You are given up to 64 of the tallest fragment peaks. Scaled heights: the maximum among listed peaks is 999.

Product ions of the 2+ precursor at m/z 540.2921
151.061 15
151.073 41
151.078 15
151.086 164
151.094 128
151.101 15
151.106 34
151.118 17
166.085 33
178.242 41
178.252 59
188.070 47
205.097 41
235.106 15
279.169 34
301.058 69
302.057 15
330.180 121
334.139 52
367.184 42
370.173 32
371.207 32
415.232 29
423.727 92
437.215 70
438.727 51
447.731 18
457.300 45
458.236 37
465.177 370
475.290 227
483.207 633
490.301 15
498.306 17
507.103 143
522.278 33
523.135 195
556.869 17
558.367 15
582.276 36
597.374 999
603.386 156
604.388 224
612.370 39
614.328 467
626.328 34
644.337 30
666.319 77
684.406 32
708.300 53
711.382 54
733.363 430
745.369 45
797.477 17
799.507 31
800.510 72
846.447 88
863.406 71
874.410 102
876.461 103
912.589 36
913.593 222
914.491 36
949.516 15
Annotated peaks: y1 at 166.085 | y4 at 483.207 | b4 at 498.306 | y5 at 582.276 | b5 at 597.374 | b6 at 684.406 | b8 at 914.491
Best match: VVWLVSETF, probability 95%
Modifications: none; Error: -0.2 ppm; Explained intensity: 27%; Backbone bonds with an ion: 4 of 8; Organism: Homo sapiens; Observed mass: 1078.570 Da
Probable second peptide in the scan: LAWSGVMEW/2 at m/z 539.76, with y1 at 205.097 | y2 at 334.139 | b3 at 371.207 | b4 at 458.236 | y3 at 465.177 | b6 at 614.328 | y6 at 708.300 | b7 at 745.369 | b8 at 874.410

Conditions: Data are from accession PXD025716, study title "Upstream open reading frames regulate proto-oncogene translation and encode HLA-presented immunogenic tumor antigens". The sample was taken from Homo sapiens. The sample: material: CD34-enriched hematopoietic progenitor cells from mobilized blood; clinical group: benign (no hematological malignancy); extract: HLA class I peptides (W6/32 immunoaffinity); method: nano-LC-MS/MS, Orbitrap Fusion Lumos, CID, positive. The analysis was done without digesting the sample with a protease. Fragmentation by CID.